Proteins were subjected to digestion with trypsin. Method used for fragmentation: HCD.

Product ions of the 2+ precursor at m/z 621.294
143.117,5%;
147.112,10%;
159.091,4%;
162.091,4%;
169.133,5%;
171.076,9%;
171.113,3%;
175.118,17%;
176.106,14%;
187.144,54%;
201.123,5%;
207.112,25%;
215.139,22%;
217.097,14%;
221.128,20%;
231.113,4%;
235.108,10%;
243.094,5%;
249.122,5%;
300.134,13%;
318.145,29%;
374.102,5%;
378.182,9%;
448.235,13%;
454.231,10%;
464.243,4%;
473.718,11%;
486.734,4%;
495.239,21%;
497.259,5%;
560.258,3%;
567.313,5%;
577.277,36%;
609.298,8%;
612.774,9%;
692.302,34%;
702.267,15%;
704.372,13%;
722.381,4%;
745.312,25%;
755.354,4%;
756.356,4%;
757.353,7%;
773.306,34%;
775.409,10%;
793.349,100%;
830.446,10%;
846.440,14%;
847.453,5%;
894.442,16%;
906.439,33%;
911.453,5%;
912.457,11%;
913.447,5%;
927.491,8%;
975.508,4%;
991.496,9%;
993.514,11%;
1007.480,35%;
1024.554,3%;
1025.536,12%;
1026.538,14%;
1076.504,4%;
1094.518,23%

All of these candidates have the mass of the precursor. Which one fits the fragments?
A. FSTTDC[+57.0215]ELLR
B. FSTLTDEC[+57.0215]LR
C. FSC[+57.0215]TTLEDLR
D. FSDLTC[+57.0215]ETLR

B: FSTLTDEC[+57.0215]LR.

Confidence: confident, 99%
Identified fragments: {"y1": 175.118, "internal-TL-CO": 187.144, "a2": 207.112, "internal-TL": 215.139, "b2-H2O": 217.097, "b2": 235.108, "b3-H2O": 318.145, "y3": 448.235, "y8-H2O++": 495.239, "y4": 577.277, "precursor-NH3++": 612.774, "y5": 692.302, "y6": 793.349, "y7": 906.439, "y8": 1007.480, "y9-H2O": 1076.504, "y9": 1094.518}